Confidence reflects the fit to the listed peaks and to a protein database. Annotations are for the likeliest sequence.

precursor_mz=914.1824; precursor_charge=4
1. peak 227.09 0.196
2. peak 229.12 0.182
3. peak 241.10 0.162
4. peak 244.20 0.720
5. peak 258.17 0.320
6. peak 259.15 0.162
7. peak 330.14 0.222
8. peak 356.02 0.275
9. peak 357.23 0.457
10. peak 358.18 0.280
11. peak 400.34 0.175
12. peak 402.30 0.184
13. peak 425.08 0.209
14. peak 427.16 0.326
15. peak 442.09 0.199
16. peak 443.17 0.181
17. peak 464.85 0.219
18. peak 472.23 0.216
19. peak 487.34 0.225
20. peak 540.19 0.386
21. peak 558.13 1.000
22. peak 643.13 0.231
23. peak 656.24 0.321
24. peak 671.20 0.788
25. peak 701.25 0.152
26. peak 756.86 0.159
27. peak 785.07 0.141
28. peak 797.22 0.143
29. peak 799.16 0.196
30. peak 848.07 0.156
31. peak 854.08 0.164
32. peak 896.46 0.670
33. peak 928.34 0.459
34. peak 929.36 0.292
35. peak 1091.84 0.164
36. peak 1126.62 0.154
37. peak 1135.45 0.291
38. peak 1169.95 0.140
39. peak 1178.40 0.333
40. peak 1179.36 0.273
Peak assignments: y2 +PK (244.20), y3 +R (400.34), y5 +QQ (656.24), y9 (1126.62), y18+++ (756.86), y19++ +S (1178.40), b2 +MP (229.12), b4 +EE (487.34), b5 +A (558.13), b6 +I (671.20), b7 +Q (799.16), b8 +E (928.34), b8++ (464.85), y2-NH3 (227.09), b5-H2O (540.19), a3 (330.14), b8 13C (929.36)
Likeliest peptide: MPEEAIQEIAVSSSEEQEQHHHQNEVQQRPK via the M+1 peak
P(correct): 40%
Lower-ranked matches: MPEEAIQEIAVSSSEEQEQHHHQN[+0.9840]EVQQRPK (10%); MPEEAIQEIAVSSSEEQEQ[+0.9840]HHHQNEVQQRPK (10%); MPEEAIQEIAVSSSEEQEQHHHQNEVQQ[+0.9840]RPK (5%)
Precursor neutral mass: 3652.700 Da (M+1 peak)

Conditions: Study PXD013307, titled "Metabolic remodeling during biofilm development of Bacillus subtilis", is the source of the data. Species sampled: Bacillus subtilis subsp. subtilis NCIB 3610 = ATCC 6051 = DSM 10. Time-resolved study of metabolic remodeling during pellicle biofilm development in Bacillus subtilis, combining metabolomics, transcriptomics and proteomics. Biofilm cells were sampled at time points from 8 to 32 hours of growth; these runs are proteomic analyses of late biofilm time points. Recorded for this sample: strain: NCIB 3610; material: pellicle biofilm cells; time: 28 h. Enzyme: trypsin. The spectra were recorded with HCD fragmentation. MS2 resolution: low (0.5 m/z tolerance).